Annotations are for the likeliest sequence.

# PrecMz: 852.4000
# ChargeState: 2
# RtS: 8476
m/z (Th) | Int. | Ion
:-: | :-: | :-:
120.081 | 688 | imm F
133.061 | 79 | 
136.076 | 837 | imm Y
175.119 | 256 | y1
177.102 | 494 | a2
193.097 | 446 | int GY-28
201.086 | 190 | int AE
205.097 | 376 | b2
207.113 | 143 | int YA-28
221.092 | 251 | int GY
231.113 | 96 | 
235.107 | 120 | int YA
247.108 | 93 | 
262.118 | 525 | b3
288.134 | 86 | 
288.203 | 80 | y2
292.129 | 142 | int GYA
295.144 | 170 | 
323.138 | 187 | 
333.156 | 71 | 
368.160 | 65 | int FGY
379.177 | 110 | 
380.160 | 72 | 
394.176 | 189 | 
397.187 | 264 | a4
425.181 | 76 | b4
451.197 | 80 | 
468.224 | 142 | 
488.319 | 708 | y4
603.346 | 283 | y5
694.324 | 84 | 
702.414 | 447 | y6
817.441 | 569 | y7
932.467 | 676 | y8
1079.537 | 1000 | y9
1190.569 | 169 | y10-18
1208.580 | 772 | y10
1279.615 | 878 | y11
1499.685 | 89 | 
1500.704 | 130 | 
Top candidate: GFGYAEFDDVDSLLR
Probability correct: 0.99
Alternative assignments: none
PTMs: none | Formula: C77H110N18O26 | Error: +0.9 ppm | Explained intensity: 86% | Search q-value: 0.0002 | Taxon: Sparus aurata | Precursor neutral mass: 1702.785 Da | Stretches of unproven order: G1-F2, S12-L13

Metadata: Origin (species): Sparus aurata. Sample details: material: liver; trial: net handling; time: 45 days. Proteins were proteolysed with trypsin. Analysis was carried out on Q Exactive.